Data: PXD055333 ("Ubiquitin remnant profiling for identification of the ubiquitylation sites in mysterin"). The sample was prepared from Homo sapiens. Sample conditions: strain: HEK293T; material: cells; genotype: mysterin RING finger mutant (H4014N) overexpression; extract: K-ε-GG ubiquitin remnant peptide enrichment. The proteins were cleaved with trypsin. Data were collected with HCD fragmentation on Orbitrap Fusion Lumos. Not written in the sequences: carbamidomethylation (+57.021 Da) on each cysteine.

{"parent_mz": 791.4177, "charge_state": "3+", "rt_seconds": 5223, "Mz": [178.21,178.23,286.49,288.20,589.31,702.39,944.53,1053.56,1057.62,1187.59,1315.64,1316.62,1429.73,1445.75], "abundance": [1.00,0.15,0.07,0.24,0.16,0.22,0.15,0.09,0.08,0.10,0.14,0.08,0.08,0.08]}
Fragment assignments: y2+ (288.20), y4+ (589.31), y5+ (702.39), y6+ (944.53), y7+ (1057.62), b11+ (1187.59), b13+ (1315.64)
Assignment: REPFLLSGGDDGALK[+114.0429]IWDLR (confidence 0.90)
Mods: a diglycine remnant of ubiquitin on K15
Elemental formula: C106H166N30O32
Share of listed intensity explained: 41%
Cleavages seen: 6 of 19
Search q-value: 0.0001
Protein: Glutamate-rich WD repeat-containing protein 1 (GRWD1, Q9BQ67)
Residues: 319-338
Species: Homo sapiens
Residues whose order the peaks leave open: R1-D11, G12-A13, W17-D18, L19-R20